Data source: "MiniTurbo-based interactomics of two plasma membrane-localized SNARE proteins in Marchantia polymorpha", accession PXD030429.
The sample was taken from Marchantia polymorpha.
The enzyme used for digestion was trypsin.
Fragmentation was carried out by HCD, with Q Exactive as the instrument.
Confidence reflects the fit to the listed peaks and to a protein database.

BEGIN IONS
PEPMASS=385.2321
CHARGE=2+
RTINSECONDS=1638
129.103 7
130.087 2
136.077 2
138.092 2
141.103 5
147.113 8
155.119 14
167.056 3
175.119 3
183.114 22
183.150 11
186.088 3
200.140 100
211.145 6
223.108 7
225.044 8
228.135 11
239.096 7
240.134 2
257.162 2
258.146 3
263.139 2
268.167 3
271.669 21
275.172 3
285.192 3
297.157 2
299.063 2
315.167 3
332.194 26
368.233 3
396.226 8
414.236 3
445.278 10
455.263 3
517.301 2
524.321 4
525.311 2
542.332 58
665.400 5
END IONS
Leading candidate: NLPIGQK
Est. probability: 99%
Runners-up: none found
Elemental formula: C34H60N10O10; Mass error: +0.3 ppm; Matched intensity: 74%; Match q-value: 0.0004; Neutral mass: 768.450 Da; Order taken from the database: N1-L2
Peak identities: 147.11 is y1 +K | 275.17 is y2 +Q | 332.19 is y3 +G | 445.28 is y4 +I | 542.33 is y5 +P | 271.67 is y5++ | 228.14 is b2 +NL | 129.10 is y1-H2O | 130.09 is y1-NH3 | 257.16 is y2-H2O | 258.15 is y2-NH3 | 315.17 is y3-NH3 | 525.31 is y5-NH3 | 200.14 is a2 | 183.15 is internal LP-CO | 186.09 is internal GQ | 211.15 is internal LP | 268.17 is internal PIG | 396.23 is internal PIGQ